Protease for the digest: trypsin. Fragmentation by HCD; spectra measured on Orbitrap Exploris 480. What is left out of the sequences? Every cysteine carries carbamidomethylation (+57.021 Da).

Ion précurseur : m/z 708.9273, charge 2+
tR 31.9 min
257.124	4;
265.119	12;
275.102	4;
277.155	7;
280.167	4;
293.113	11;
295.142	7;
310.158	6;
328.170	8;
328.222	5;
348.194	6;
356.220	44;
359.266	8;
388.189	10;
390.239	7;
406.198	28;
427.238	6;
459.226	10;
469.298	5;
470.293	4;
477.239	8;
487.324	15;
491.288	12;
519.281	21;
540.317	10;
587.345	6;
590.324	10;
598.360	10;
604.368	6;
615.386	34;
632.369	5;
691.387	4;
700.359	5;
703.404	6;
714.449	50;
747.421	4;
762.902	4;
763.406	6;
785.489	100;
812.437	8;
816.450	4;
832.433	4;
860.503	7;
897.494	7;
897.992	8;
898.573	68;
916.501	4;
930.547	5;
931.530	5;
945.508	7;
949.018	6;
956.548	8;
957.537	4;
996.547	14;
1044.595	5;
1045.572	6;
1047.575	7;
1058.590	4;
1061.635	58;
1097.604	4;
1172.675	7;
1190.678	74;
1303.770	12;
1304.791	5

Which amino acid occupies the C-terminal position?
K, lysine.

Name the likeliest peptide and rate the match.
  ILEYLAVQQLVK: 99%

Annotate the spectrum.
257.124 = QQ internal; 265.119 = EY-28 internal; 275.102 = EY-18 internal; 277.155 = YL internal; 293.113 = EY internal; 328.222 = a3; 348.194 = YLA internal; 356.220 = b3; 359.266 = y3; 388.189 = LEY-18 internal; 406.198 = LEY internal; 470.293 = y4-17; 487.324 = y4; 491.288 = a4; 519.281 = b4; 598.360 = y5-17; 604.368 = a5; 615.386 = y5; 632.369 = b5; 703.404 = b6; 714.449 = y6; 785.489 = y7; 898.573 = y8; 1058.590 = b9; 1061.635 = y9; 1172.675 = y10-18; 1190.678 = y10; 1303.770 = y11

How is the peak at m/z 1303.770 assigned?
The ion y11 gives the peak at m/z 1303.770; it corresponds to the last 11 residues (LEYLAVQQLVK), charge 1+.